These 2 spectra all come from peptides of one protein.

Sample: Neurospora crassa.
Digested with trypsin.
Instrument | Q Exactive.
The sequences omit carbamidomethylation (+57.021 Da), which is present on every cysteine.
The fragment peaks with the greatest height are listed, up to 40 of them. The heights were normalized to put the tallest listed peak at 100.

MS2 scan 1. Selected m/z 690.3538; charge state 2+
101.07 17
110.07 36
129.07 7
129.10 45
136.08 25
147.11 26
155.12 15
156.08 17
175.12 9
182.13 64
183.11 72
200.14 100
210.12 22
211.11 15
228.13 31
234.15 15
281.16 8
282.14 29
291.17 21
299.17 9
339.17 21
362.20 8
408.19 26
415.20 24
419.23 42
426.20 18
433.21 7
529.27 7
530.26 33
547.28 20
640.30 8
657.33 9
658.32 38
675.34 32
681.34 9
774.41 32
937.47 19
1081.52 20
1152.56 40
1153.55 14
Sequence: QVAGSYVQQGAGSK, highly likely, 90%
Interpreted peaks:
| m/z | ion |
|---|---|
| 101.07 | a1 |
| 129.07 | internal AG |
| 129.10 | y1-H2O |
| 136.08 | imm(Y) |
| 147.11 | y1 |
| 200.14 | a2 |
| 210.12 | b2-H2O |
| 211.11 | b2-NH3 |
| 228.13 | b2 |
| 234.15 | y2 |
| 281.16 | b3-H2O |
| 282.14 | b3-NH3 |
| 291.17 | y3 |
| 299.17 | b3 |
| 339.17 | b4-NH3 |
| 362.20 | y4 |
| 419.23 | y5 |
| 426.20 | b5-NH3 |
| 529.27 | y6-H2O |
| 530.26 | y6-NH3 |
| 547.28 | y6 |
| 657.33 | y7-H2O |
| 658.32 | y7-NH3 |
| 675.34 | y7 |
| 681.34 | precursor-H2O^2 |
| 774.41 | y8 |
| 937.47 | y9 |
| 1081.52 | y11 |
| 1152.56 | y12 |

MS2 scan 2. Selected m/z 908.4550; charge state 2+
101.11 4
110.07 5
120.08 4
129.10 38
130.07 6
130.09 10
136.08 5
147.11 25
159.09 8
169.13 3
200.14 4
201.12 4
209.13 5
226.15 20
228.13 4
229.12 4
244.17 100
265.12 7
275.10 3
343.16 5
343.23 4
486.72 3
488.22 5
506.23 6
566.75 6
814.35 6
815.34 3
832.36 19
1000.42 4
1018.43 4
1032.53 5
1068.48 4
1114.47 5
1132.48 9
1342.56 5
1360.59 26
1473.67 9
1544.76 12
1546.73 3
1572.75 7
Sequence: EYGRPNDWNIDLVPK, almost certain, 99%
Interpreted peaks:
| m/z | ion |
|---|---|
| 101.11 | imm(K) |
| 129.10 | y1-H2O |
| 130.09 | y1-NH3 |
| 136.08 | imm(Y) |
| 147.11 | y1 |
| 159.09 | imm(W) |
| 200.14 | internal NI-CO |
| 201.12 | internal ID-CO |
| 226.15 | y2-H2O |
| 228.13 | internal NI |
| 229.12 | internal ID |
| 244.17 | y2 |
| 265.12 | a2 |
| 275.10 | b2-H2O |
| 343.16 | internal NID |
| 343.23 | y3 |
| 488.22 | b4-H2O |
| 506.23 | b4 |
| 566.75 | b9^2 |
| 814.35 | b7-H2O |
| 815.34 | b7-NH3 |
| 832.36 | b7 |
| 1000.42 | b8-H2O |
| 1018.43 | b8 |
| 1114.47 | b9-H2O |
| 1132.48 | b9 |
| 1360.59 | b11 |
| 1473.67 | b12 |
| 1544.76 | a13 |
| 1572.75 | b13 |

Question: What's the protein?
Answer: Rab GDP dissociation inhibitor (NCU05288, Q7S909).

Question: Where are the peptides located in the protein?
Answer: EYGRPNDWNIDLVPK (71-85), QVAGSYVQQGAGSK (110-123).

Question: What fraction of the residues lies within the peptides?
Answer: Residue count: 29 covered of 465 total (6%).